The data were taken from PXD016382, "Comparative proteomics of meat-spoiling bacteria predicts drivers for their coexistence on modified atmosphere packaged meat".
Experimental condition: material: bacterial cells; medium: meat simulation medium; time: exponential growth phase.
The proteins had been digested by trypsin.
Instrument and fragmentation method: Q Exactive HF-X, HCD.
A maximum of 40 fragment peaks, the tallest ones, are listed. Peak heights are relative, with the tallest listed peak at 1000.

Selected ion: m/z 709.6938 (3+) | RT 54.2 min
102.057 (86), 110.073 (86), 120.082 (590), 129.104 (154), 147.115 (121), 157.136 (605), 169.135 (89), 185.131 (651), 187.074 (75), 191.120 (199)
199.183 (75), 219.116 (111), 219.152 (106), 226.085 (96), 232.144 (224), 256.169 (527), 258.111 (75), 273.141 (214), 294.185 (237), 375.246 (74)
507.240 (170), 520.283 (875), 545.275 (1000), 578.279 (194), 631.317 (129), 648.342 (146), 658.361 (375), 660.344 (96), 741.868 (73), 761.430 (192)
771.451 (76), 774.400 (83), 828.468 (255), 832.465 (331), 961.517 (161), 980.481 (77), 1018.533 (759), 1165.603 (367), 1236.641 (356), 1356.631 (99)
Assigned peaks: y2 +GR at 232.144, y5 +PTD at 545.275, y5 2+ at 273.141, y6 +I at 658.361, y7 +I at 771.451, y8 +G at 828.468, b10 at 980.481, b14 at 1356.631, immonium F at 120.082
Rank 1: DKTFSSGSLGDGFGIIPTDGR
How sure: high
Theoretical neutral mass: 2126.0280 Da; Precursor error: +14.8 ppm; Share of listed intensity explained: 29%; Protein: Glycoside-pentoside-hexuronide (GPH):cation symporter (KIJ07_03285, A0ABS7V395); Species: Leuconostoc gelidum